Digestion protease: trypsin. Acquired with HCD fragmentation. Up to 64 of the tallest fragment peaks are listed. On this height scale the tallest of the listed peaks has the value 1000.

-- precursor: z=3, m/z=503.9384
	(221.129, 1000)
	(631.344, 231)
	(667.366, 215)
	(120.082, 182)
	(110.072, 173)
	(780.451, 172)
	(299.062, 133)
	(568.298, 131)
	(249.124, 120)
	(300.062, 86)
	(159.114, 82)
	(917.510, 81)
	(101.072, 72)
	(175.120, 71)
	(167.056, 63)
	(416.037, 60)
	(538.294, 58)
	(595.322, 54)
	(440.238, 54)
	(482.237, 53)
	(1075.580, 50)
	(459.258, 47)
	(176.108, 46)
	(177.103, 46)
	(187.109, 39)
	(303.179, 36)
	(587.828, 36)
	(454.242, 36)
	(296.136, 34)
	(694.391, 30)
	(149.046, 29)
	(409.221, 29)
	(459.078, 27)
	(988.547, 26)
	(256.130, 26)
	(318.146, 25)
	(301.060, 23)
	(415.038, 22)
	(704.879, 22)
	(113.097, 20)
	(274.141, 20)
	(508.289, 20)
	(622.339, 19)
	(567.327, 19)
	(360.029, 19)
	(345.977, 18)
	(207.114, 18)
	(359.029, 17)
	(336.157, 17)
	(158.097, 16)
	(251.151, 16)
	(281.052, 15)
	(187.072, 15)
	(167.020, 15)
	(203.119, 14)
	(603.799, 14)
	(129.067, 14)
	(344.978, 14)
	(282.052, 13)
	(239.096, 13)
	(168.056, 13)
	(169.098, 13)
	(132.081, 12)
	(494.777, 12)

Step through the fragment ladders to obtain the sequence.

Precursor m/z = 503.9384, charge = 3+, neutral mass = 1508.793 Da.

y ions: C-terminus first, starting mass water plus a proton (19.018):
y1 175.120: +156.102 = R
y2 303.179: +128.059 = Q
y3 440.238: +137.059 = H
y4 568.298: +128.060 = Q
y5 667.366: +99.068 = V
y6 780.451: +113.085 = L/I
y7 917.510: +137.059 = H
y8 988.547: +71.037 = A
y9 1075.580: +87.033 = S
What remains between the final y ion and the whole peptide (MH+)? 434.22 = a gap that this step does not resolve

b ions in order from the N-terminus, measured from a proton (1.007):
b2 249.124: +248.117 = a gap that could be F + T
b3 336.157: +87.033 = S

Given the precursor mass, the b ion at 336.157 and the y ion at 1075.580 break bonds that are 99.07 apart: V

What the steps support is (248.117 Da)SVSAHLVQHQR; they leave the rest open. Read L as L or I.

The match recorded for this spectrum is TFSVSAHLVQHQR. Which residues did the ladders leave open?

- TF: calculated 248.116, observed 248.117
Whole peptide: calculated 1508.785 Da, measured 1508.793.

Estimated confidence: confident
Fragment matches: 221.13 -> a(2) | 631.34 -> y(11)²⁺ | 667.37 -> y(5) | 120.08 -> immonium F | 110.07 -> immonium H | 780.45 -> y(6) | 568.30 -> y(4) | 249.12 -> b(2) | 159.11 -> int(SV-CO) | 917.51 -> y(7) | 101.07 -> immonium Q | 175.12 -> y(1) | 538.29 -> y(9)²⁺ | 440.24 -> y(3) | 1075.58 -> y(9) | 459.26 -> y(7)²⁺ | 187.11 -> int(SV) | 303.18 -> y(2) | 587.83 -> y(10)²⁺ | 296.14 -> int(SAH) | 409.22 -> int(SAHL) | 988.55 -> y(8) | 256.13 -> int(SVS-H2O) | 318.15 -> b(3)-H2O | 704.88 -> y(12)²⁺ | 274.14 -> int(SVS) | 622.34 -> y(11)-H2O²⁺ | 336.16 -> b(3) | 251.15 -> int(HL) | 169.10 -> int(SV-H2O) | 494.78 -> y(8)²⁺